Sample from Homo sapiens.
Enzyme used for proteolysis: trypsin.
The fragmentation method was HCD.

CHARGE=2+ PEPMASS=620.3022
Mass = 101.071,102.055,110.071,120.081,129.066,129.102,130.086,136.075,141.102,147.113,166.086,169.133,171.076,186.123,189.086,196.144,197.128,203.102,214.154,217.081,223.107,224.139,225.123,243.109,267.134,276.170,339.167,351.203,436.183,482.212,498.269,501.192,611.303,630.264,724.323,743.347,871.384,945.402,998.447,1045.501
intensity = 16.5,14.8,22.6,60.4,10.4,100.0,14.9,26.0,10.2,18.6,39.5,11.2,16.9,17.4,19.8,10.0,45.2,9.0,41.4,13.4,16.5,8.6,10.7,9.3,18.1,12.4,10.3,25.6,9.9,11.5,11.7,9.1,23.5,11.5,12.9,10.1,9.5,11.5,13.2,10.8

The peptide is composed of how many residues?
Residue count: 10.

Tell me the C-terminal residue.
It is phenylalanine (F).

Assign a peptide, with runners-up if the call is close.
{"QINQEEFKGF": "99%"}

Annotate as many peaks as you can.
a1 101.071, Imm-E 102.055, Imm-F 120.081, y1 166.086, a2 214.154, y2 223.107, b2-H2O 224.139, b2-NH3 225.123, b3-NH3 339.167, y3 351.203, y4 498.269, int. NQEE 501.192, prec-H2O²⁺ 611.303, b6-H2O 724.323, b7-H2O 871.384, y8 998.447